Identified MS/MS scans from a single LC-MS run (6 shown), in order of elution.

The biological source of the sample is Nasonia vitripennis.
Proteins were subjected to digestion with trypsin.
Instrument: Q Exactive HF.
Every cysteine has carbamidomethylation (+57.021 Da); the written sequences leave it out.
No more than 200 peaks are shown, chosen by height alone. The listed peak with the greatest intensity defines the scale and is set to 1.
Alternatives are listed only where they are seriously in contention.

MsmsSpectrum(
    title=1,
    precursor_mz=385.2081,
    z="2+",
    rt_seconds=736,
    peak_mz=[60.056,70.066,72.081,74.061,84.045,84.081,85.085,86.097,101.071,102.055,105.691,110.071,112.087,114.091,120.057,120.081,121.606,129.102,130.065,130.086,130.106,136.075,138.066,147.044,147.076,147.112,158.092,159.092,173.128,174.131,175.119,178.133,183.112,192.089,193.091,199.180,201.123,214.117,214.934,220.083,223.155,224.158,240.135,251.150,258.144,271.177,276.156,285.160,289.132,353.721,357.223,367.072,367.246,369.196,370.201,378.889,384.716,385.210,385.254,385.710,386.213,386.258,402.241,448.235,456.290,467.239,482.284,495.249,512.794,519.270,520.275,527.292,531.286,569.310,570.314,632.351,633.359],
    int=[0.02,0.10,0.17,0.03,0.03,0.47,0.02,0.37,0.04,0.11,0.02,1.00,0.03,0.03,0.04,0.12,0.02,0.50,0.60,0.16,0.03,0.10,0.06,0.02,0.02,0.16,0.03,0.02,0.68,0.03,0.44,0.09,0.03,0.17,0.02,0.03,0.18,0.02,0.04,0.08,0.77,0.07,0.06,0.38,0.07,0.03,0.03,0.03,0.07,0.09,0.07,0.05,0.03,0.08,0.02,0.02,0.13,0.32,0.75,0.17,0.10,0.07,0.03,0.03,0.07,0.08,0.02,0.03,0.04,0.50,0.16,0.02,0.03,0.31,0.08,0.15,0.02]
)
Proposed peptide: HIAAAMR
Probability correct: 90%
Calculated monoisotopic mass: 768.4065 Da
What each peak is: 86.097 [Imm-L/I], 110.071 [Imm-H], 112.087 [Imm-R-NH3], 158.092 [y1-NH3], 175.119 [y1], 214.117 [int. AAA], 223.155 [a2], 224.158 [a2 isotope], 251.150 [b2], 289.132 [y2-NH3], 385.210 [p^2], 385.710 [p^2 isotope], 386.213 [p^2 2nd isotope], 448.235 [y4], 519.270 [y5], 520.275 [y5 isotope], 632.351 [y6], 633.359 [y6 isotope]

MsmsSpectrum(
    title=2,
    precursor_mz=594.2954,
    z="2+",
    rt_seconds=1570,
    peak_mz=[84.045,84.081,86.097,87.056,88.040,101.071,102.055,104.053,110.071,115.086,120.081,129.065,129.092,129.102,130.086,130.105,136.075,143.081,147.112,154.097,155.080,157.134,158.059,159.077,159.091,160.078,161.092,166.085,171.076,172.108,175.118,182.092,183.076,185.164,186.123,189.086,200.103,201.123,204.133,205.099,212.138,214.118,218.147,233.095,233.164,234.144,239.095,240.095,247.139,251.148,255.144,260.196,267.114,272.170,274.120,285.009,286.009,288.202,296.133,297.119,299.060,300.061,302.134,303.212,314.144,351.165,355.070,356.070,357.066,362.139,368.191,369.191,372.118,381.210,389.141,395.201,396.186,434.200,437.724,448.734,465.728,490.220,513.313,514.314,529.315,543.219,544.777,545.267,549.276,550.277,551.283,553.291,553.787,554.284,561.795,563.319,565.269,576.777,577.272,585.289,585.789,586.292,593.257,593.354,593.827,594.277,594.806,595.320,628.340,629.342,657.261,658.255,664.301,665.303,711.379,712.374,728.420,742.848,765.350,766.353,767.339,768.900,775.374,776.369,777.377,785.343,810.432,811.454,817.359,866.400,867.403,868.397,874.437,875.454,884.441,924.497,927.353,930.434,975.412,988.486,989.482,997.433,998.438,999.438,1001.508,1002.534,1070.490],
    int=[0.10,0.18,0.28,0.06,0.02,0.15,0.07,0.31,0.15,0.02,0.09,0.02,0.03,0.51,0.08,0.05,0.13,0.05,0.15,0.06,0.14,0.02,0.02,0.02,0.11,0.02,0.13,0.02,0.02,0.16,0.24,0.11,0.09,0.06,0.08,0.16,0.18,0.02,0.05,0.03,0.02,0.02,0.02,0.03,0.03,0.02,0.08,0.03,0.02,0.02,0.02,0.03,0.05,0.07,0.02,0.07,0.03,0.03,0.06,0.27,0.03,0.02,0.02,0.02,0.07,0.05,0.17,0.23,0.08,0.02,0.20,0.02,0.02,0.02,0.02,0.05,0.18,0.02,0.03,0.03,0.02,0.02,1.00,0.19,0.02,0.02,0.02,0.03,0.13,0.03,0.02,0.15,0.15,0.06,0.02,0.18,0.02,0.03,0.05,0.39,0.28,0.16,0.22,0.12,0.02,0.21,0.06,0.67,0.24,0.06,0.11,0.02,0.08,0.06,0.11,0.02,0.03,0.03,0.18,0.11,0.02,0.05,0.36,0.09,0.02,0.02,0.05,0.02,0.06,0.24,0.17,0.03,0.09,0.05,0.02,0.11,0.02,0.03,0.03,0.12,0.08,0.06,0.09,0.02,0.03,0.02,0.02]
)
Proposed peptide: QANVM(+15.99)DPQLR
Probability correct: 99%
Calculated monoisotopic mass: 1186.5765 Da
What each peak is: 84.045 [Imm-Q-NH3], 86.097 [Imm-L/I], 87.056 [Imm-N], 88.040 [Imm-D], 101.071 [a1], 104.053 [Imm-M], 172.108 [a2], 175.118 [y1], 182.092 [b2-H2O], 183.076 [b2-NH3], 186.123 [int. NV-CO], 200.103 [b2], 214.118 [int. NV], 288.202 [y2], 296.133 [b3-H2O], 297.119 [b3-NH3], 314.144 [b3], 362.139 [int. VM(+15.99)D], 395.201 [b4-H2O], 396.186 [b4-NH3], 437.724 [y7^2], 513.313 [y4], 514.314 [y4 isotope], 543.219 [b5-NH3], 585.289 [p-H2O^2], 585.789 [p-H2O^2 isotope], 586.292 [p-H2O^2 2nd isotope], 628.340 [y5], 629.342 [y5 isotope], 657.261 [b6-H2O], 658.255 [b6-NH3], 711.379 [y6-CH4SO], 775.374 [y6], 874.437 [y7], 988.486 [y8], 989.482 [y8 isotope]

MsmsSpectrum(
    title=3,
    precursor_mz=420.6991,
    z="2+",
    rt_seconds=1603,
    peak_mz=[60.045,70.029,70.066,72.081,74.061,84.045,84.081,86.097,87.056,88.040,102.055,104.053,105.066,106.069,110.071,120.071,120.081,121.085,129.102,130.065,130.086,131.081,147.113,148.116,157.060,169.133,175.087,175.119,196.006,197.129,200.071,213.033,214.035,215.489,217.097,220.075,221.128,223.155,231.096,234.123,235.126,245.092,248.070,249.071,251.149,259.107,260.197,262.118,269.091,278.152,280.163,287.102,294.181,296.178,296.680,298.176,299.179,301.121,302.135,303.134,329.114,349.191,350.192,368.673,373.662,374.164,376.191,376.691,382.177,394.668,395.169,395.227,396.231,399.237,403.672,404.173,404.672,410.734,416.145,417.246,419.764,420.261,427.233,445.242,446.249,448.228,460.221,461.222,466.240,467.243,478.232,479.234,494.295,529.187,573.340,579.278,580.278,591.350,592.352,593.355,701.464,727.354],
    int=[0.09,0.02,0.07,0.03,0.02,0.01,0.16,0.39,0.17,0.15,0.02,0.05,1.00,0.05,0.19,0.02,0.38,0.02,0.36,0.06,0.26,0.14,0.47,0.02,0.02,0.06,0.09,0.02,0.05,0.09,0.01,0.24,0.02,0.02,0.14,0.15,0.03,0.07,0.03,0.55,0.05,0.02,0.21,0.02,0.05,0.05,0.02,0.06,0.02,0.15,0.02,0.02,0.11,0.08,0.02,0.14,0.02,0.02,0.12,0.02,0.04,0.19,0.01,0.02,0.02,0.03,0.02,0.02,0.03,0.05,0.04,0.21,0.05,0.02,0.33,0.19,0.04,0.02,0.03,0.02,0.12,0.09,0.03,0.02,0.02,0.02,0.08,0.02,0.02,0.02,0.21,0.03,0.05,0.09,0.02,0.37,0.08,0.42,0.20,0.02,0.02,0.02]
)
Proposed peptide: NFTEAMK
Probability correct: 99%
Calculated monoisotopic mass: 839.3847 Da
What each peak is: 74.061 [Imm-T], 84.045 [Imm-E-H2O], 84.081 [Imm-K-NH3], 87.056 [a1], 102.055 [Imm-E], 104.053 [Imm-M], 120.081 [Imm-F], 121.085 [Imm-F isotope], 129.102 [y1-H2O], 130.086 [y1-NH3], 147.113 [y1], 148.116 [y1 isotope], 234.123 [a2], 235.126 [a2 isotope], 245.092 [b2-NH3], 262.118 [b2], 278.152 [y2], 302.135 [int. TEA], 349.191 [y3], 350.192 [y3 isotope], 460.221 [y4-H2O], 461.222 [y4-H2O isotope], 478.232 [y4], 479.234 [y4 isotope], 579.278 [y5], 580.278 [y5 isotope]

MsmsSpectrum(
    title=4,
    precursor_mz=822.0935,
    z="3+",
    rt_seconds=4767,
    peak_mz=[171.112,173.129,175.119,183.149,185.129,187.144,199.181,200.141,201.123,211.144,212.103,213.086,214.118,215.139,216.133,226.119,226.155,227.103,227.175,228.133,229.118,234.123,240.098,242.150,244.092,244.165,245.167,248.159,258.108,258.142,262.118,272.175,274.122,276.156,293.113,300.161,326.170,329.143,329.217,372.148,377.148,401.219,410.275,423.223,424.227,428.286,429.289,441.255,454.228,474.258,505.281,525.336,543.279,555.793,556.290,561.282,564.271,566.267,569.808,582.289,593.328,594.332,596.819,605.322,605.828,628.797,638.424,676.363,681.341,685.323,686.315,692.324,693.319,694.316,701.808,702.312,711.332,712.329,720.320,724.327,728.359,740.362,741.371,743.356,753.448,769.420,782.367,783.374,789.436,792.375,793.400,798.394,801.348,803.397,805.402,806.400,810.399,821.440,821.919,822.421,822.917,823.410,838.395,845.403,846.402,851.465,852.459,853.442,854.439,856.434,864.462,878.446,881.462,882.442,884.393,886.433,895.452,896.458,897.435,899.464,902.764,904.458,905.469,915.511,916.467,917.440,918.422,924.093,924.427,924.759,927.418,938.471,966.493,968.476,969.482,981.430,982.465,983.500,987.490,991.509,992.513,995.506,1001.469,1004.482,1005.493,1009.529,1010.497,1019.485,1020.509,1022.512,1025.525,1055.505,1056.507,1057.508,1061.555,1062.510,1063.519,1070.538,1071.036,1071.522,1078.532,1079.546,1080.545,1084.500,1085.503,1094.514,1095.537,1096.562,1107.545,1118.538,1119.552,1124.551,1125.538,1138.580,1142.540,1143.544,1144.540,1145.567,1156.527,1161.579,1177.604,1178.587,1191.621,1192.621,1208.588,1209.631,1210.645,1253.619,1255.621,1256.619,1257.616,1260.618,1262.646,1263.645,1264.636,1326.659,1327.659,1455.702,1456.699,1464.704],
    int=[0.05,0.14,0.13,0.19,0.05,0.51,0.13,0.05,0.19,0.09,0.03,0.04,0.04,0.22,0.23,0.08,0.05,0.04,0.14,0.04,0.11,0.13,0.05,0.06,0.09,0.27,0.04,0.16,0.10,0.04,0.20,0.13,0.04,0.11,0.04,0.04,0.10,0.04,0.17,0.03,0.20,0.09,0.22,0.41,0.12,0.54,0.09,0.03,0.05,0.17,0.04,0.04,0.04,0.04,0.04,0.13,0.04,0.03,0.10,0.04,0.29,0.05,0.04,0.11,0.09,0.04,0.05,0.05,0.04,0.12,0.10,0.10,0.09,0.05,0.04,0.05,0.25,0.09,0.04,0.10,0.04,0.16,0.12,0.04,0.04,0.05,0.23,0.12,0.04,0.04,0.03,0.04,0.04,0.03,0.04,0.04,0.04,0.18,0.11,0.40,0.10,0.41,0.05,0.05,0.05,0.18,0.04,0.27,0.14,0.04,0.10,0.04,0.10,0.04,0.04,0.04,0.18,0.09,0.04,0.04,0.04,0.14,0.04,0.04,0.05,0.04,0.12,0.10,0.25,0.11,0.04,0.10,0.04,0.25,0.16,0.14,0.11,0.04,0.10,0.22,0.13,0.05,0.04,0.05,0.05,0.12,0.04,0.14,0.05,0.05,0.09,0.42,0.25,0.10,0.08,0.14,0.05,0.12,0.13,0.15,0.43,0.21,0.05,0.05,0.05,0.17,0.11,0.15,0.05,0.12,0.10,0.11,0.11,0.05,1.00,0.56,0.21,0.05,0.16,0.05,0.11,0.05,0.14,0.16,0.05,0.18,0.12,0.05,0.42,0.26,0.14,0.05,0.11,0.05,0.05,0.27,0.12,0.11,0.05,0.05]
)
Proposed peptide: ISKVPIDQQEALSSDLM(+15.99)GIFEK
Probability correct: 99%
Calculated monoisotopic mass: 2463.2567 Da
What each peak is: 173.129 [a2], 201.123 [b2], 258.142 [y2-H2O], 276.156 [y2], 326.170 [int. PID], 329.143 [int. QEA], 329.217 [b3], 372.148 [int. DQQ], 410.275 [b4-H2O], 423.223 [y3], 424.227 [y3 isotope], 428.286 [b4], 429.289 [b4 isotope], 441.255 [b8^2], 454.228 [int. PIDQ], 505.281 [b9^2], 525.336 [b5], 569.808 [b10^2], 582.289 [int. PIDQQ], 593.328 [y5], 594.332 [y5 isotope], 596.819 [b11-NH3^2], 605.322 [b11^2], 605.828 [b11^2 isotope], 638.424 [b6], 676.363 [y6-CH4SO], 711.332 [int. PIDQQE], 712.329 [int. PIDQQE isotope], 728.359 [y13^2], 740.362 [y6], 741.371 [y6 isotope], 753.448 [b7], 853.442 [y7], 854.439 [y7 isotope], 968.476 [y8], 969.482 [y8 isotope], 991.509 [y9-CH4SO], 992.513 [y9-CH4SO isotope], 1055.505 [y9], 1056.507 [y9 isotope], 1057.508 [y9 2nd isotope], 1078.532 [y10-CH4SO], 1142.540 [y10], 1143.544 [y10 isotope], 1144.540 [y10 2nd isotope], 1191.621 [y11-CH4SO], 1192.621 [b11-NH3], 1255.621 [y11], 1256.619 [y11 isotope], 1257.616 [y11 2nd isotope], 1326.659 [y12], 1327.659 [y12 isotope], 1455.702 [y13], 1456.699 [y13 isotope]

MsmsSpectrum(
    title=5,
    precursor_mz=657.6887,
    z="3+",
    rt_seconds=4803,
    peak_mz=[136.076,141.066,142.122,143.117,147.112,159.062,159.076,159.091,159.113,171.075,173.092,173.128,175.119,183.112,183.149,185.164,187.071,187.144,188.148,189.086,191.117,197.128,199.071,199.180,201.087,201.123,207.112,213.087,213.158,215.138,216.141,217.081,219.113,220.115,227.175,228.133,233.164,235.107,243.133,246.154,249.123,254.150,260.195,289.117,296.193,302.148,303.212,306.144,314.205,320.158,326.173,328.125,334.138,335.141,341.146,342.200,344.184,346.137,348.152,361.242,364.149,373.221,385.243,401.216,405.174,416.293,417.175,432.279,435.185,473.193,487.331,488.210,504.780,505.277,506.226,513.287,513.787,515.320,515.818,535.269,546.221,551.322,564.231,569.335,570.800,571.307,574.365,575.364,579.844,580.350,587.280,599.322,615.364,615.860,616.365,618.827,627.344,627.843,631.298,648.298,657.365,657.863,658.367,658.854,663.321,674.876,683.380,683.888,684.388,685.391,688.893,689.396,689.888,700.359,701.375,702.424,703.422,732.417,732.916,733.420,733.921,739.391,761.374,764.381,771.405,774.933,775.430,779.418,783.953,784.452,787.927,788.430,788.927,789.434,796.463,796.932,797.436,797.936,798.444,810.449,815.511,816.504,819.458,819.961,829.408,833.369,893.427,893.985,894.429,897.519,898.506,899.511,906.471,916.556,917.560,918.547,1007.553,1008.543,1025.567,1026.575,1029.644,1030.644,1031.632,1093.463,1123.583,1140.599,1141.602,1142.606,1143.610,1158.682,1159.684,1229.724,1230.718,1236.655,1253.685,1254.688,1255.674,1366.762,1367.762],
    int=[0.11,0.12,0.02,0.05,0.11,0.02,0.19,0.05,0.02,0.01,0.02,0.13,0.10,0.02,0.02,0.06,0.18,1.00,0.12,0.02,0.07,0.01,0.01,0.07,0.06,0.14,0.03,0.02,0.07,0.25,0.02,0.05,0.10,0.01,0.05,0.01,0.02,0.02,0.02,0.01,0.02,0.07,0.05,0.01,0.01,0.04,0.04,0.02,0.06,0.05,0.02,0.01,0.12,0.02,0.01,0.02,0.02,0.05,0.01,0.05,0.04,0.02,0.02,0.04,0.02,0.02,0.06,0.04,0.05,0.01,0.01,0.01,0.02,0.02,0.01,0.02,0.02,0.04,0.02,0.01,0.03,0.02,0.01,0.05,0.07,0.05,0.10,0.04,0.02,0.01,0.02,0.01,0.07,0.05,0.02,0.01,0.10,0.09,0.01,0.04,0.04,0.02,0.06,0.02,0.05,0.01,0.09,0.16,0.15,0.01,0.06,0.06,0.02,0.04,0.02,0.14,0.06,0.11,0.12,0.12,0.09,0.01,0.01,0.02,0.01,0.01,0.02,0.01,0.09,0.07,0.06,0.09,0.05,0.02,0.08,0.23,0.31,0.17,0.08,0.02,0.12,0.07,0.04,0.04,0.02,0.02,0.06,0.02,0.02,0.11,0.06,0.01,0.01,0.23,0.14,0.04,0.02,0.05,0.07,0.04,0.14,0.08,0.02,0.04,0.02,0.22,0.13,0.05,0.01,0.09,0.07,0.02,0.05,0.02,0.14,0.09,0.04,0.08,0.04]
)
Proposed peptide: GEFATVLLDQTLNHATLK
Probability correct: 99%
Calculated monoisotopic mass: 1970.0473 Da
What each peak is: 147.112 [y1], 159.076 [a2], 187.071 [b2], 260.195 [y2], 296.193 [int. TVL-H2O], 302.148 [int. FAT-H2O], 306.144 [a3], 314.205 [int. TVL], 320.158 [int. FAT], 334.138 [b3], 335.141 [b3 isotope], 342.200 [y6^2], 348.152 [int. EFA], 361.242 [y3], 385.243 [int. ATVL], 405.174 [b4], 432.279 [y4], 488.210 [b5-H2O], 504.780 [y9-NH3^2], 505.277 [y9-NH3^2 isotope], 506.226 [b5], 513.287 [y9^2], 513.787 [y9^2 isotope], 551.322 [y5-H2O], 569.335 [y5], 570.800 [y10^2], 587.280 [b6-H2O], 618.827 [y11-NH3^2], 627.344 [y11^2], 627.843 [y11^2 isotope], 674.876 [y12-H2O^2], 683.380 [y6], 683.888 [y12^2], 684.388 [y12^2 isotope], 700.359 [b7-H2O], 761.374 [b14-H2O^2], 774.933 [y14-H2O^2], 775.430 [y14-NH3^2], 783.953 [y14^2], 784.452 [y14^2 isotope], 796.463 [y7], 810.449 [y15-H2O^2], 819.458 [y15^2], 819.961 [y15^2 isotope], 897.519 [y8], 1007.553 [y9-H2O], 1008.543 [y9-NH3], 1025.567 [y9], 1026.575 [y9 isotope], 1123.583 [y10-NH3], 1140.599 [y10], 1141.602 [y10 isotope], 1142.606 [y10 2nd isotope], 1143.610 [y10 3rd isotope], 1236.655 [y11-NH3], 1253.685 [y11], 1254.688 [y11 isotope], 1366.762 [y12], 1367.762 [y12 isotope]

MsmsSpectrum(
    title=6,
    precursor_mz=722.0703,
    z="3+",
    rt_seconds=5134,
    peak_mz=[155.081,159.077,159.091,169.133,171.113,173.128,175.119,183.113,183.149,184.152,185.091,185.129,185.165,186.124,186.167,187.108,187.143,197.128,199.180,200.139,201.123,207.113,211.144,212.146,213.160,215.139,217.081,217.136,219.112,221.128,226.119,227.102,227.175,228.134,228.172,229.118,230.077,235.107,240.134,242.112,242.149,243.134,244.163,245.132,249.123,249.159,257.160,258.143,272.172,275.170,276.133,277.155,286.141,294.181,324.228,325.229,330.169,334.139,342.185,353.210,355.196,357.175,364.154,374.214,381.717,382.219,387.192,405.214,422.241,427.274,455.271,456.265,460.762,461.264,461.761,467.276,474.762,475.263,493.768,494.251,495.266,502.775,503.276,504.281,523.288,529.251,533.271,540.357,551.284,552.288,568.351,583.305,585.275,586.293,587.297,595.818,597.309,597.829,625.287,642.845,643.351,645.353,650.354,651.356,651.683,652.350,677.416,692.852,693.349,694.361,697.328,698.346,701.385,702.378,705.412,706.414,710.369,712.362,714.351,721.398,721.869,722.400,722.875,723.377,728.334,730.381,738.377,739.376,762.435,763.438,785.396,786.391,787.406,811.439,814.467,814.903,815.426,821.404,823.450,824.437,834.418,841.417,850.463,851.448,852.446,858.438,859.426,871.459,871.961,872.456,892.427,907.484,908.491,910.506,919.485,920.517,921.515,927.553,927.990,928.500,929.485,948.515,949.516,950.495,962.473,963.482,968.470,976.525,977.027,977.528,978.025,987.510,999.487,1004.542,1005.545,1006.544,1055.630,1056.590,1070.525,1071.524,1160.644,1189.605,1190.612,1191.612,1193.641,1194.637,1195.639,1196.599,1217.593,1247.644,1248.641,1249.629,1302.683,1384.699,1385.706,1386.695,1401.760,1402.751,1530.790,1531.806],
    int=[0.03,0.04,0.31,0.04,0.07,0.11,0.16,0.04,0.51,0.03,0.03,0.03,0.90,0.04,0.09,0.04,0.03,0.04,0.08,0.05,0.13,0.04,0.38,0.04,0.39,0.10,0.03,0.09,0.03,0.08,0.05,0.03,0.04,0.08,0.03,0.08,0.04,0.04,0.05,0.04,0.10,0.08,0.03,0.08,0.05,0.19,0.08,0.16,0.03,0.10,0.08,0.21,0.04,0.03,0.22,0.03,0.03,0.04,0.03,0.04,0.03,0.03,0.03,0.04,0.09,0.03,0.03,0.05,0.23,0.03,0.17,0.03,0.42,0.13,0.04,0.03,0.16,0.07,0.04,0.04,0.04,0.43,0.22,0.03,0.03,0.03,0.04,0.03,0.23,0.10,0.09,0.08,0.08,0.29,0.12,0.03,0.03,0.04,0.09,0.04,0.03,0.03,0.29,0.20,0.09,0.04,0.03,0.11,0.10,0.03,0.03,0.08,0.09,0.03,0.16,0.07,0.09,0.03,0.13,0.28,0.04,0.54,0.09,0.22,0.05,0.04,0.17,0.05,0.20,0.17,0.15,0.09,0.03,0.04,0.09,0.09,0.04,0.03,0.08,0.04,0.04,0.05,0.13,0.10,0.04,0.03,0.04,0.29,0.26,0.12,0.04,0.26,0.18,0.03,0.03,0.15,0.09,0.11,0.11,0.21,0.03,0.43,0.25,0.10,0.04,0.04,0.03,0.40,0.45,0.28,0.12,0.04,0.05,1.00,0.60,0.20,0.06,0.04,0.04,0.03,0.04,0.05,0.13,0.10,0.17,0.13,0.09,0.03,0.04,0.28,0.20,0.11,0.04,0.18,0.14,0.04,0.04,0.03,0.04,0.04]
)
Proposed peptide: VLPLLMLHGWPGSIVEFQK
Probability correct: 99%
Calculated monoisotopic mass: 2163.1915 Da
What each peak is: 155.081 [int. PG], 159.091 [Imm-W], 173.128 [int. SI-CO], 183.113 [int. SI-H2O], 183.149 [int. LP-CO], 184.152 [int. LP-CO isotope], 185.165 [a2], 186.167 [a2 isotope], 199.180 [int. LL-CO], 201.123 [int. SI], 211.144 [int. LP], 212.146 [int. LP isotope], 213.160 [b2], 217.136 [int. LM-CO], 227.175 [int. LL], 229.118 [int. VE], 242.112 [int. PGS], 245.132 [int. LM], 257.160 [y2-H2O], 258.143 [y2-NH3], 275.170 [y2], 276.133 [int. FQ], 324.228 [int. LPL], 325.229 [int. LPL isotope], 355.196 [int. PGSI], 405.214 [y3-NH3], 422.241 [y3], 455.271 [int. PLLM], 493.768 [y9-H2O^2], 494.251 [y9-NH3^2], 502.775 [y9^2], 503.276 [y9^2 isotope], 533.271 [y4-H2O], 551.284 [y4], 552.288 [y4 isotope], 568.351 [int. PLLML], 583.305 [int. PGSIVE], 595.818 [y10^2], 650.354 [y5], 651.356 [y17^3], 692.852 [y12^2], 693.349 [y12^2 isotope], 701.385 [b13^2], 705.412 [int. PLLMLH], 706.414 [int. PLLMLH isotope], 814.903 [y14^2], 850.463 [y7], 871.459 [y15^2], 871.961 [y15^2 isotope], 872.456 [y15^2 2nd isotope], 907.484 [y8], 908.491 [y8 isotope], 919.485 [y16-NH3^2], 927.990 [y16^2], 976.525 [y17^2], 977.027 [y17^2 isotope], 977.528 [y17^2 2nd isotope], 978.025 [y17^2 3rd isotope], 987.510 [y9-NH3], 1004.542 [y9], 1005.545 [y9 isotope], 1006.544 [y9 2nd isotope], 1160.644 [b10], 1190.612 [y10], 1191.612 [y10 isotope], 1247.644 [y11], 1248.641 [y11 isotope], 1384.699 [y12], 1385.706 [y12 isotope], 1401.760 [b13]